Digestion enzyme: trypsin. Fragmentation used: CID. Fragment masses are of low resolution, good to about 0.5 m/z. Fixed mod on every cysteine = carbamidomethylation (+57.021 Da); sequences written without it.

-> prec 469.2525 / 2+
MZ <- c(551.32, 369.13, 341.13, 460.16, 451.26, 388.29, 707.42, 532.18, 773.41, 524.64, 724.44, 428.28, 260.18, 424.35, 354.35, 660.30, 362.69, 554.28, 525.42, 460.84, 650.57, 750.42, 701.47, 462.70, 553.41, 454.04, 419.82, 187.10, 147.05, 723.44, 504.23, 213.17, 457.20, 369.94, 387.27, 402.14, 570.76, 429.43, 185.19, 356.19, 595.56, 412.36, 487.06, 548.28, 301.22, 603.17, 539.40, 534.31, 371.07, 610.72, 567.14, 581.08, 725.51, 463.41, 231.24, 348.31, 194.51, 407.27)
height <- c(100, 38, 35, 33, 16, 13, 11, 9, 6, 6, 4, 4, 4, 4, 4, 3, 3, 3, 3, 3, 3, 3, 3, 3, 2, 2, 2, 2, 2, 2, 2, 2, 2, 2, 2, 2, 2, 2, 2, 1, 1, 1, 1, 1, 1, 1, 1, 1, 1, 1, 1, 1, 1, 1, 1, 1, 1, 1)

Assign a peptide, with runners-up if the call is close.
ETGVYQLK (confidence 0.99)

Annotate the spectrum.
388.29 = y3, 551.32 = y4, 707.42 = y6, 354.35 = y6²⁺, 369.13 = b4-H2O, 532.18 = b5-H2O, 660.30 = b6-H2O, 773.41 = b7-H2O, 460.16 = parent-H2O²⁺, 369.94 = b4-H2O M+1